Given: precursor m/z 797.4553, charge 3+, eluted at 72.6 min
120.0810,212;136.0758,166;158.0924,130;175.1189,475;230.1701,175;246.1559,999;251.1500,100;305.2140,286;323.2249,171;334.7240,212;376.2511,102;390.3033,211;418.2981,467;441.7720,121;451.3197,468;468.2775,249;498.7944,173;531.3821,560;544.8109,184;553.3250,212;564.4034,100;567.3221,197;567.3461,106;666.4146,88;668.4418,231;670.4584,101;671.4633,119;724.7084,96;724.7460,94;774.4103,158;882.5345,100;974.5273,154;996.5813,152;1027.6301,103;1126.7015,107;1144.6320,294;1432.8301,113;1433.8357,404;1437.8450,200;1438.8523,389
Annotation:
- 246.1559: y2
- 531.3821: b2
- 175.1189: y1
- 418.2981: b1
- 1144.6320: y12
- 305.2140: intact tag
- 668.4418: b3
- 334.7240: b3(2+)
- 390.3033: a1
- 567.3221: b7(2+)
- 498.7944: b6(2+)
- 774.4103: y8
- 974.5273: y10
- 996.5813: b6
- 158.0924: y1-NH3
- 441.7720: b5(2+)
- 251.1500: internal LH
- 882.5345: b5
Shortlist:
  (tmtpro)-ILHVDNHIGISIAGLTADAR (secure)
Modifications: a TMTpro tag on the N-terminus | Molecular formula: C99[13C]7H177N29[15N]2O31 | Calculated monoisotopic mass: 2389.3402 Da | Bonds covered: 11 of 19 | Protein match: Proteasome subunit alpha type-1 (Psma1, P18420) | Residues: 63-82 | Precursor neutral mass: 2389.344 Da | Stretches of unproven order: V4-D5, G9-I10, S11-I12, A13-D18

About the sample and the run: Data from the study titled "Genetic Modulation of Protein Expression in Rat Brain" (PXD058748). Biological source: Rattus norvegicus. Sample conditions: material: whole brain. enzyme=trypsin. Mass spectrometer Orbitrap Fusion, fragmentation HCD.